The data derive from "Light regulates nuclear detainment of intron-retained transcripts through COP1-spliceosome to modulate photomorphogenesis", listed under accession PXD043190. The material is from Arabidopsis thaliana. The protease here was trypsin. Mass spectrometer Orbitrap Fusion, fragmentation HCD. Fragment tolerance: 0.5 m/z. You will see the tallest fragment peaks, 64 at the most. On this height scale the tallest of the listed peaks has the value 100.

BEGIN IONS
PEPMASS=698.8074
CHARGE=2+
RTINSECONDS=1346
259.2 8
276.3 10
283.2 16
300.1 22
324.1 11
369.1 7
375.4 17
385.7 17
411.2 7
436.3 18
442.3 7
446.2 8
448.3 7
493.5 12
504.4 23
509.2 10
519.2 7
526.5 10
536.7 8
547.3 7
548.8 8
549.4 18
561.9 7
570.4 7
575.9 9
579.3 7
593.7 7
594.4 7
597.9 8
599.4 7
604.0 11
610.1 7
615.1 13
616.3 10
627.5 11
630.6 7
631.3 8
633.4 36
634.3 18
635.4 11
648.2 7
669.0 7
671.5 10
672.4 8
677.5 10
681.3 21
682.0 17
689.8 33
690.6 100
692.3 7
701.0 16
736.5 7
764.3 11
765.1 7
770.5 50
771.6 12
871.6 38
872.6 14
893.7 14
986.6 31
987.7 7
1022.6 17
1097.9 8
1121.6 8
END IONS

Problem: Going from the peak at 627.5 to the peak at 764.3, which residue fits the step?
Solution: That is a gap of 136.8, so it matches histidine (H) (residue mass 137.1).

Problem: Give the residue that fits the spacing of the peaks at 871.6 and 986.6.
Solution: With a residue mass of 115.0, aspartate (D) matches the gap of 115.0.

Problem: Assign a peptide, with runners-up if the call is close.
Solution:
* (pyro)-QGNQDTHEEVTR - confident, 99%

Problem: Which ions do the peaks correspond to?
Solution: 276.3 is y_2, 375.4 is y_3, 504.4 is y_4, 633.4 is y_5, 770.5 is y_6, 385.7 is y_6^2, 871.6 is y_7, 436.3 is y_7^2, 986.6 is y_8, 615.1 is y_10^2, 283.2 is b_3, 411.2 is b_4, 526.5 is b_5, 627.5 is b_6, 764.3 is b_7, 1022.6 is b_9, 1121.6 is b_10, 259.2 is y_2-NH3, 509.2 is b_5-NH3, 599.4 is a_6, 736.5 is a_7, 689.8 is precursor-H2O^2, 634.3 is y_5 M+1, 765.1 is b_7 M+1, 771.6 is y_6 M+1, 872.6 is y_7 M+1, 987.7 is y_8 M+1